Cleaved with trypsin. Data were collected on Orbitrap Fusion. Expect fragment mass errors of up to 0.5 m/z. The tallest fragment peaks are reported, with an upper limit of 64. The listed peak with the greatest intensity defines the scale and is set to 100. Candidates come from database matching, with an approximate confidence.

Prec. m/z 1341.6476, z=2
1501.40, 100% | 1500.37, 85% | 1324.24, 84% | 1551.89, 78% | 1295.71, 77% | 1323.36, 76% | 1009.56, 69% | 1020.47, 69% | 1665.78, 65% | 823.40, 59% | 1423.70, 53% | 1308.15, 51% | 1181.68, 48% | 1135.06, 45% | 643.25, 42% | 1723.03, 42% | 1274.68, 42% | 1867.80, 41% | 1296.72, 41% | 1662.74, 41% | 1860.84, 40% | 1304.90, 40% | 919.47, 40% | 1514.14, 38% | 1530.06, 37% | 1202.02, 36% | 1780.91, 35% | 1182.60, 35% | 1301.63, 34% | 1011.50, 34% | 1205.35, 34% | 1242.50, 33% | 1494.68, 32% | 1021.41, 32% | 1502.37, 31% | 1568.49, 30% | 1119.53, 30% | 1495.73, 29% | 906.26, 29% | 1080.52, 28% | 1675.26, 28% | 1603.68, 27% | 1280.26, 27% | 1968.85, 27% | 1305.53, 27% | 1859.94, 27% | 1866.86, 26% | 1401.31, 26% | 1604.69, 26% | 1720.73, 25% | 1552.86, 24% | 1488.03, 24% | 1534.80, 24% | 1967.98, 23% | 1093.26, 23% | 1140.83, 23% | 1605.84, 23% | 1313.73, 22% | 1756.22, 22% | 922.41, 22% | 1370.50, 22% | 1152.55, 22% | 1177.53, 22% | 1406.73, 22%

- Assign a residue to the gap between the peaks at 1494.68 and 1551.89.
  Difference 57.21, in line with glycine (G) (residue mass 57.02).

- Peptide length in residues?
  Peptide length = 26 residues.

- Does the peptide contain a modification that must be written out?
  None to report.

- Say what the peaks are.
  823.40 (y7), 922.41 (y8), 1009.56 (y9), 1080.52 (y10), 1181.68 (y11), 1295.71 (y12), 1423.70 (y13), 1494.68 (y14), 1551.89 (y15), 1665.78 (y16), 1866.86 (y18), 1967.98 (y19), 1135.06 (y22++), 1859.94 (b19), 1406.73 (y13-NH3), 1534.80 (y15-NH3), 1370.50 (b14-NH3), 1182.60 (y11 iso1), 1296.72 (y12 iso1), 1495.73 (y14 iso1), 1552.86 (y15 iso1), 1968.85 (y19 iso1)

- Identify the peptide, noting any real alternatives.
  GNIETAETSNNGAQNTASVSELFLSK (prob. 99%)

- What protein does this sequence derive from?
  Adenosine 5'-phosphosulfate reductase (KP509_32G028100, Q6PMM2), residues 319 to 344.